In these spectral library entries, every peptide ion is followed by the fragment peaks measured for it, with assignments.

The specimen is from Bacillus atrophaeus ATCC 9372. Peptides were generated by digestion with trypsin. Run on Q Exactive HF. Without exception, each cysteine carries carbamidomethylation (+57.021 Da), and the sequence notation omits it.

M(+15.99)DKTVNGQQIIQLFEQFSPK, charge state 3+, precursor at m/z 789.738
175.119 179
185.128 193
185.165 102
187.107 116
197.128 138
199.180 137
219.148 140
225.123 116
233.165 119
242.150 210 int(QI)
244.165 379 y2
249.123 102 int(FE-CO)
251.149 122
263.137 133
272.170 214
277.118 143 int(FE)
331.196 285 y3
360.224 162
390.192 122
392.147 146
443.194 100
445.705 190 b8^2+
478.262 104 y4
484.323 120
492.223 113
493.198 128
501.225 222 b9-NH3^2+
509.734 456 b9^2+
529.760 128
532.270 210
553.290 107 y9-H2O^2+
589.294 999 y5-NH3
591.267 106
591.365 156
606.316 106
628.287 121
629.303 108
688.366 572
689.360 154
705.316 156 b6
735.365 201 y6
810.399 141
828.402 191
829.394 101
835.427 582
882.434 522 y7
887.479 122
890.403 141 b8
911.434 166
916.467 101
929.454 117
948.510 366
949.500 126
995.519 480 y8
996.502 232
1018.460 245 b9
1047.580 308
1058.570 115
1106.537 213
1107.519 110
1123.579 507 y9
1131.546 162 b10
1236.656 500 y10
1320.598 316
How sure: 99%

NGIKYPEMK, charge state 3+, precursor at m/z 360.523
84.045 44 E-H2O immonium
84.081 661 K-NH3 immonium
86.097 561 L/I immonium
87.056 348 a1
102.055 63 E immonium
104.053 110 M immonium
110.072 50
120.081 61
129.018 49
129.102 994 y1-H2O
130.086 302 y1-NH3
131.081 999
136.075 522 Y immonium
143.118 122
147.113 996 y1
155.045 67 b2-NH3
159.076 339
172.071 57 b2
185.080 81
187.143 110
189.069 50
215.139 127
223.107 84
227.102 165 int(PE)
230.149 70
236.631 60
242.185 43 int(IK)
247.118 111
247.146 44
248.160 453
252.627 188 y4^2+
260.143 53 y2-H2O
260.197 237
265.133 45
278.152 371 y2
285.155 64 b3
292.163 58 int(KY)
301.058 42
302.152 273
328.210 44
337.188 181 b6^2+
342.893 40
343.104 64
343.233 85
358.141 40 int(PEM)
373.189 42
373.279 74
379.197 89
389.184 321 y3-H2O
389.243 41
389.694 65 y6-NH3^2+
398.206 116 y6^2+
407.194 80 y3
468.229 65
472.250 54
500.252 51
504.248 359 y4
504.323 52
518.264 41
542.259 65
561.341 537
632.378 132
667.312 106 y5
795.402 66 y6
How sure: 99%

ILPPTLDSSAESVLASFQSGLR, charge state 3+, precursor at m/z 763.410
175.119 154 y1
185.128 44 int(LA)
199.071 49
199.144 41
199.180 233 a2
201.123 179 int(LD-CO)
227.175 199 b2
229.118 284 int(LD)
328.186 197
345.223 95 y3
409.243 46 int(LPPT)
427.253 55
432.256 227 y4
476.282 113
484.222 263
493.228 82
519.757 49
524.268 97 int(PPTLD)
533.755 229
534.752 46
542.760 45
560.314 236 y5
599.301 63
648.329 167
680.320 62
698.330 72
700.290 373
707.383 402 y6
751.355 45
769.375 129
779.373 163
794.416 970 y7
804.383 43
847.448 82 y8-H2O
848.433 51 y8-NH3
865.452 999 y8
876.346 388
880.401 45
892.459 141
898.416 237
932.888 159
960.514 48
967.436 535
978.535 688 y9
982.428 183
985.447 225
986.436 111
1022.967 51
1031.525 197 y20^2+
1031.979 274
1064.505 93
1065.486 46
1066.506 230
1077.605 72 y10
1084.516 245
1087.465 55
1096.481 83
1164.636 72 y11
1193.598 118 b12-H2O
1197.603 70
1211.606 66 b12
1292.654 46
1310.672 47 b13
1713.706 41
How sure: 99%

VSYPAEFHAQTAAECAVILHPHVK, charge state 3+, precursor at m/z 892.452
187.107 115 b2
209.413 46
211.958 50
235.119 185 int(HP)
237.135 56 int(HV)
246.182 49 y2
260.040 73
298.138 76 int(PAE)
312.346 50
315.201 167
332.159 191 b3-H2O
334.186 86 int(PHV)
361.119 59 int(AEC)
383.239 239 y3
480.292 999 y4
577.272 53
599.336 176
611.779 72
617.349 218 y5
653.299 114 int(PAEFHA)
657.277 65
687.372 83 y12^2+
693.307 123
730.441 361 y6
772.349 60
776.057 172 y21^3+
781.359 118
830.752 121
843.523 557 y7
856.403 64
872.958 72 y16^2+
873.431 76
941.486 135 y17^2+
941.971 72
942.601 276 y8
943.586 155
953.443 83
954.475 66
1013.615 223 y9
1015.013 104 y18^2+
1015.539 65
1024.480 88
1115.568 76
1153.521 119
1154.541 93
1155.068 105 y21-NH3^2+
1156.571 69
1163.607 400 y21^2+
1164.093 473
1173.667 249 y10
1245.614 82
1265.618 68
1288.633 103 y23^2+
1302.643 103
1303.694 99
1373.687 162
1469.812 139
1502.675 139 b14
1847.872 86
2061.018 54
How sure: 99%

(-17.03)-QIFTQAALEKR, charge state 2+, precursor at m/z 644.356
101.071 202 Q immonium
102.055 224 E immonium
110.071 442
120.081 999 F immonium
123.507 101
129.102 677
130.086 109
133.043 169
136.076 380
140.081 108
147.113 185
167.776 102
175.118 555 y1
183.149 263
184.969 106
185.163 111
186.086 132
215.140 240
221.128 164
227.103 110
237.123 255
243.133 240
265.116 113
303.213 290 y2
325.671 184
329.184 127
368.157 217
372.184 132 b3
390.190 268
416.256 132
432.258 154 y3
442.217 127
455.231 167 b4-H2O
458.764 209 y8^2+
473.236 136 b4
478.238 252
513.276 203
531.284 138
532.302 175 y9^2+
538.273 156
545.337 128 y4
568.459 120
580.262 117
592.274 118
615.280 359
616.372 457 y5
626.362 383
627.345 587
659.383 149
672.333 177 b6
684.321 142
687.413 646 y6
702.356 162
758.422 179
773.900 157
815.471 295 y7
858.409 171
865.412 298
866.394 165
876.491 137
893.473 144
916.503 238 y8
955.465 151
How sure: 99%